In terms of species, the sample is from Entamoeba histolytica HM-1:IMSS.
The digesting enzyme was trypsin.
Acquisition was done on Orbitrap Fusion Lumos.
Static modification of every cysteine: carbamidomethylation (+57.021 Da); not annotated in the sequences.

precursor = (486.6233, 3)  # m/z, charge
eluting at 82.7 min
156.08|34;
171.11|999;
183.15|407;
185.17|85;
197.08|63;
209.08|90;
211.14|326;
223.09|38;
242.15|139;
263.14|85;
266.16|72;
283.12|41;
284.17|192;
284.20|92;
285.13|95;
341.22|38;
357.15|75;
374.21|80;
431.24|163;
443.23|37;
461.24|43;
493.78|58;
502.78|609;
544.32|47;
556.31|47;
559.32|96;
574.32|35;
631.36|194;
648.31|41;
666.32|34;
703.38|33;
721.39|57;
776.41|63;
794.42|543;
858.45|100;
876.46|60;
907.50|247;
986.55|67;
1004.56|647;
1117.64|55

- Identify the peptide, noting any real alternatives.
  GIAVLPLYSIFHK (prob. 99%)

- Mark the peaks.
  284.17 is y2; 431.24 is y3; 544.32 is y4; 631.36 is y5; 794.42 is y6; 907.50 is y7; 1004.56 is y8; 502.78 is y8(2+); 1117.64 is y9; 559.32 is y9(2+); 171.11 is b2; 242.15 is b3; 341.22 is b4; 266.16 is y2-18; 776.41 is y6-18; 986.55 is y8-18; 493.78 is y8-18(2+); 183.15 is int(LP-28); 211.14 is int(LP); 284.20 is int(IAV); 285.13 is int(FH); 374.21 is int(PLY); 461.24 is int(PLYS); 574.32 is int(PLYSI); 721.39 is int(PLYSIF)

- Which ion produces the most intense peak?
  The peak at m/z 171.11 is b2: the first 2 residues (GI), charge 1+.

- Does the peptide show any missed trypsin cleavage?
  None.